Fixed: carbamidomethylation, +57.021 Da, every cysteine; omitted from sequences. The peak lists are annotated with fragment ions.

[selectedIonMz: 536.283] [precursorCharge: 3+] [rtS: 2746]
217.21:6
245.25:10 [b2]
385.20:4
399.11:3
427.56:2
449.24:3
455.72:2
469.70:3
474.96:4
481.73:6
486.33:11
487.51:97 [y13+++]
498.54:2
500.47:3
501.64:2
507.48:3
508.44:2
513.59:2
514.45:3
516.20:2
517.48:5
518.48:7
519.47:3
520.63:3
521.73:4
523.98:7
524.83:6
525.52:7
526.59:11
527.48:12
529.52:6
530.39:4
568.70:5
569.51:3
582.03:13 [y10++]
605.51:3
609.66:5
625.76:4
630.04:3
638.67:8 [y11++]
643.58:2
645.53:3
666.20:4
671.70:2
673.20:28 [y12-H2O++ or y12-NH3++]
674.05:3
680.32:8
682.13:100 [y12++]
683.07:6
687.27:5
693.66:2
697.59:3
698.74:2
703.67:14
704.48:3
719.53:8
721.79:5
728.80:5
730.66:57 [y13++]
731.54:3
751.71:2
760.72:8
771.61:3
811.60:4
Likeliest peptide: FPSLLTHNENMVAK(+6.02) (prob. 0.99)
Modifications: a heavy SILAC label on K14; Elemental formula: C65[13C]6H113N19O21S; Calculated mass: 1605.8280 Da; Intensity explained: 55%; Bond coverage: 4 of 13; Taxon: Homo sapiens

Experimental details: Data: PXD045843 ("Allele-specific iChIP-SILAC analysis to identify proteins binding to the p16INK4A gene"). Derived from Homo sapiens. Insertional ChIP (iChIP) was used to identify proteins binding to the p16INK4A gene in the human colon cancer cell line HCT116. A LexA-binding element was knocked into the p16INK4A promoter, a 3xFLAG-tagged LexA DNA-binding domain was expressed, and heavy and light SILAC-labelled cells were mixed, immunoprecipitated with anti-FLAG and analysed by LC-MS/MS. Proteolytic enzyme: trypsin. The mass spectrometer used was LTQ Orbitrap Velos, with CID as the fragmentation method. MS2 resolution: low (0.5 m/z tolerance).